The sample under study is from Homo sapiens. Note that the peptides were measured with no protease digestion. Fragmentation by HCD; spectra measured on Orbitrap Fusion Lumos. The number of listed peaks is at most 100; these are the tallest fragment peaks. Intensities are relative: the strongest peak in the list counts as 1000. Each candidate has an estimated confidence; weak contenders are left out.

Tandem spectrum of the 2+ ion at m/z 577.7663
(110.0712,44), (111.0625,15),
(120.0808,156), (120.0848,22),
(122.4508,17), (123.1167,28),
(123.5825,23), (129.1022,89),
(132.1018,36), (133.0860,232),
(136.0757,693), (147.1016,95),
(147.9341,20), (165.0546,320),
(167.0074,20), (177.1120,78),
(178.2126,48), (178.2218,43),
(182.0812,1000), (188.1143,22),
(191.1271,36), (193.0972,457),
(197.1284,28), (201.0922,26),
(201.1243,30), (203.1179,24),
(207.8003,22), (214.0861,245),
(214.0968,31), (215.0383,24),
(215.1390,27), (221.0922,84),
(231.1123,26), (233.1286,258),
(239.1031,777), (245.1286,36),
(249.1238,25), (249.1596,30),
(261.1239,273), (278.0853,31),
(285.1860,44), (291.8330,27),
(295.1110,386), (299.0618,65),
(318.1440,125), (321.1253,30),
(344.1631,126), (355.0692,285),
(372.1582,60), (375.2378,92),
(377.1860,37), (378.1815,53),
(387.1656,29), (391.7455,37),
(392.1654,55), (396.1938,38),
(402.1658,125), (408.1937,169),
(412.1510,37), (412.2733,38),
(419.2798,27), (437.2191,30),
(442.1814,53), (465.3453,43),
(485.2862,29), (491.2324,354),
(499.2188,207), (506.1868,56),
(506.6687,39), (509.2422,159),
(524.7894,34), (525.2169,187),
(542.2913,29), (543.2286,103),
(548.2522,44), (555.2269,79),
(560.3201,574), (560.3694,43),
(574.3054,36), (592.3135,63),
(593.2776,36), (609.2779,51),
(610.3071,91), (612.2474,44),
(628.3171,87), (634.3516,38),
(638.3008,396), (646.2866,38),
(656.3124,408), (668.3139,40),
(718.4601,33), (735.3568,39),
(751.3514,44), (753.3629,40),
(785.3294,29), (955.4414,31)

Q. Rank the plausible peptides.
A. FM(+15.99)ITFPYGY - firm

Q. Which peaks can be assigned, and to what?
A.
| m/z | ion |
|---|---|
| 120.0808 | imm F |
| 136.0757 | imm Y |
| 182.0812 | y1 |
| 197.1284 | internal IT-H2O |
| 215.1390 | internal IT |
| 221.0922 | y2-H2O |
| 231.1123 | b2-CH4SO |
| 233.1286 | internal PY-CO |
| 239.1031 | y2 |
| 245.1286 | internal FP |
| 249.1238 | internal TF |
| 261.1239 | internal PY |
| 295.1110 | b2 |
| 318.1440 | internal PYG |
| 402.1658 | y3 |
| 408.1937 | b3 |
| 491.2324 | b4-H2O |
| 499.2188 | y4 |
| 509.2422 | b4 |
| 592.3135 | b5-CH4SO |
| 628.3171 | a5 |
| 638.3008 | b5-H2O |
| 646.2866 | y5 |
| 656.3124 | b5 |
| 735.3568 | b6-H2O |
| 753.3629 | b6 |
| 955.4414 | b8-H2O |

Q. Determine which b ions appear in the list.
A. b2, b3, b4, b5 and b6.

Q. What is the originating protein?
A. Lysine-specific demethylase 4A (KDM4A, O75164), residues 267 to 275; number of other genes with the same peptide: 2.